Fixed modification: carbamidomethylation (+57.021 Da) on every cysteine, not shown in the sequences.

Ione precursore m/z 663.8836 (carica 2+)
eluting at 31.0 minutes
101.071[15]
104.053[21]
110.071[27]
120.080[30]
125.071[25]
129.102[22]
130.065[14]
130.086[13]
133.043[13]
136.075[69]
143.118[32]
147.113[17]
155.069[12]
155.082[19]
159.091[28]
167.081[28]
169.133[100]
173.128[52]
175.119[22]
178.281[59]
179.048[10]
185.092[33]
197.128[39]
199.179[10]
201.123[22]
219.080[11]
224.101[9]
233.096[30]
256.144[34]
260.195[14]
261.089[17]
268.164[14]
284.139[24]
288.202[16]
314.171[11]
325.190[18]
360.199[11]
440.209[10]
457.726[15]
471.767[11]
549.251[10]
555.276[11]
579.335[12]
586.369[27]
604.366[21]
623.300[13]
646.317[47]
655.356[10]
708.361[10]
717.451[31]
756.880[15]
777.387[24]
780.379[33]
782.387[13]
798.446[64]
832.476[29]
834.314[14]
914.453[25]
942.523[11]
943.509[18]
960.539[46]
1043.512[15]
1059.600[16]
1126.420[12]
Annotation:
- y1, 147.113
- y2, 260.195
- y6, 604.366
- y7, 717.451
- y8, 832.476
- y9, 960.539
- y10, 1059.600
- b3, 268.164
- y1-H2O, 129.102
- y1-NH3, 130.086
- y9-H2O, 942.523
- y9-NH3, 943.509
- y9-H2O(2+), 471.767
- a2, 143.118
- immonium Q, 101.071
Peptide candidates: {"AVPVQDLGSTVIK": "99%"}
Molecular formula: C59H103N15O19 | Calculated monoisotopic mass: 1325.7555 Da | Mass error: -2.1 ppm | Explained intensity: 21% | Bond coverage: 7 of 12 | Organism: Homo sapiens | Measured neutral mass: 1325.753 Da | Termini: one end was not made by the enzyme

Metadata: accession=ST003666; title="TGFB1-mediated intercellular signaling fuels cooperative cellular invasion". Species sampled: Homo sapiens. The study asks how leader and follower cell subpopulations, isolated from a collectively invading cancer cell population by image-guided selection (SaGA), communicate during cooperative invasion. Conditioned media from the two subpopulations were compared by label-free proteomics to define differences in their secreted proteins. Conditions of this sample: material: conditioned medium; strain: leader subpopulation. Digest: trypsin. Data were collected with HCD fragmentation on Thermo Orbitrap Fusion Lumos Tribrid.